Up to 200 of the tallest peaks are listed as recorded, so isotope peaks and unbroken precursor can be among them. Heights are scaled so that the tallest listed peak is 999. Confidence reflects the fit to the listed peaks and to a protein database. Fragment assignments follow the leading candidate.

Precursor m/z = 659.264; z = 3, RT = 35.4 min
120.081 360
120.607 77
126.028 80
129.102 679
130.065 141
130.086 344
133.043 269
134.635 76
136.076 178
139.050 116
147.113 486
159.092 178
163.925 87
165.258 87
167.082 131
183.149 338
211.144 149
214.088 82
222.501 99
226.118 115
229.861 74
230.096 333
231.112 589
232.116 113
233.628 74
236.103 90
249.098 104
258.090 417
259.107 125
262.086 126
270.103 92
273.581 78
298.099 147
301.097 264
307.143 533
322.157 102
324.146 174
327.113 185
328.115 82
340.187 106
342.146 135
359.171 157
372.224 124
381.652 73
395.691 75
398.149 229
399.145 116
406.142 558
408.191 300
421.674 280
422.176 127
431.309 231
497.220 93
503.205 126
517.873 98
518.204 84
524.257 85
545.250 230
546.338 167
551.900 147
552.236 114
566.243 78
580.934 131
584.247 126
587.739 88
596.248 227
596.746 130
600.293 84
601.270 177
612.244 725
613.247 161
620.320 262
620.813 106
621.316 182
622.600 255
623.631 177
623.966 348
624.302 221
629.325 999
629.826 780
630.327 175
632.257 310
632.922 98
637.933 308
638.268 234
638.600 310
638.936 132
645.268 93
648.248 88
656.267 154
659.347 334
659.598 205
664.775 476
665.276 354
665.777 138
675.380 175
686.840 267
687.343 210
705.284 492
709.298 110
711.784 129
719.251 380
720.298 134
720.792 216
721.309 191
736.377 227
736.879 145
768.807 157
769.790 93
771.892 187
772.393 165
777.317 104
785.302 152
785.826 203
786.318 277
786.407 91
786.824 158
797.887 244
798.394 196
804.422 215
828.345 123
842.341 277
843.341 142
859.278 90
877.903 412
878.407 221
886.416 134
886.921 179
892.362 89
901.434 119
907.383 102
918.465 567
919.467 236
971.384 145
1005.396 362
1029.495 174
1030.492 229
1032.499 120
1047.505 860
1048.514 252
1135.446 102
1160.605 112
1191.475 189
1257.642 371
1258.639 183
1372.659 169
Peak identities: y1-H2O+ at 129.102, a2+ at 231.112, b3+ at 406.142, y2+ at 307.143, y5+ at 705.284, y1+ at 147.113, y9++ at 664.775, y7+ at 1005.396, immonium F at 120.081, y9++ iso1 at 665.276, y1-NH3+ at 130.086, precursor-CH4SO+++ iso2 at 638.600, precursor-CH4SO+++ at 637.933, y3+ at 408.191, y6++ at 421.674, y6+ at 842.341, immonium C(cam) at 133.043, precursor-CH4SO+++ iso1 at 638.268, y4+ at 545.250, y8++ at 596.248, y11++ at 785.826, b6-CH4SO+ at 721.309, y8+ at 1191.475, immonium Y at 136.076, immonium W at 159.092, y9-NH3++ at 656.267, b6+ at 785.302, b7+ at 971.384, y6+ iso1 at 843.341, y9++ iso2 at 665.777, b3-CH4SO+ at 342.146, precursor-CH4SO+++ iso3 at 638.936, y8++ iso1 at 596.746, y6++ iso1 at 422.176, b5-CH4SO+ at 584.247, y7++ at 503.205, b2+ at 259.107, int. C(cam)HT at 399.145, a2+ iso1 at 232.116, y11-NH3++ at 777.317, b7-CH4SO+ at 907.383, b5+ at 648.248, int. NQHW at 566.243
Assignment: (pyro)-EFM(ox)NQHWYHC(cam)HTC(cam)K
Match confidence: 75%
Also possible: something unlisted, probability 25%

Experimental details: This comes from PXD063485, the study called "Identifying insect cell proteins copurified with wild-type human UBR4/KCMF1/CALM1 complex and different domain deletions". Sample organism: Trichoplusia ni. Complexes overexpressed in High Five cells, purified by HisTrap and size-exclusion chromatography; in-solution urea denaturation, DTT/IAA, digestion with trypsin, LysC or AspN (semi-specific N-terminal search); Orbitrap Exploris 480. Conditions of this sample: strain: High Five cells; material: purified recombinant human UBR4/KCMF1/CALM1 complex with copurified insect proteins; extract: HisTrap affinity and size-exclusion purification. Digestion protease: trypsin. Mass spectrometer Orbitrap Exploris 480, fragmentation HCD.